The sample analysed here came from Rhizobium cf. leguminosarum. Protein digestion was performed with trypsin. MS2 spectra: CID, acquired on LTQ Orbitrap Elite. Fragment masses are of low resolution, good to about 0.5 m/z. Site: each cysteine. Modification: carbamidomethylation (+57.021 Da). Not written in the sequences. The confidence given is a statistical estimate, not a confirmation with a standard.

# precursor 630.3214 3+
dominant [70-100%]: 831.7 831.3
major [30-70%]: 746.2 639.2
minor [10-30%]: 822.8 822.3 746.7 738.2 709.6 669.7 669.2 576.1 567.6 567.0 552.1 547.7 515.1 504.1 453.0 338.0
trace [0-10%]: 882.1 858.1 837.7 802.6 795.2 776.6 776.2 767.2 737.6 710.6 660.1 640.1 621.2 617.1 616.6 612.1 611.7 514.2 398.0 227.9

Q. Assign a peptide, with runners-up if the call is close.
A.
#1 NIGIASTHAAASGVSVDYR (99%)

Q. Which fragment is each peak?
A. 338.0 is y2, 453.0 is y3, 552.1 is y4, 639.2 is y5, 738.2 is y6, 795.2 is y7, 882.1 is y8, 746.2 is y15++, 802.6 is y16++, 831.3 is y17++, 227.9 is b2, 547.7 is b12++, 576.1 is b13++, 669.2 is b15++, 776.6 is b17++, 621.2 is y5-H2O, 822.3 is y17-H2O++, 767.2 is b17-H2O++, 567.6 is b13-NH3++ or b13-H2O++

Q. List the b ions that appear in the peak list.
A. b2, b12, b13, b15 and b17.

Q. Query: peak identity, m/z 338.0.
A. The identity of the m/z 338.0 peak is y2: the last 2 residues (YR), charge 1+.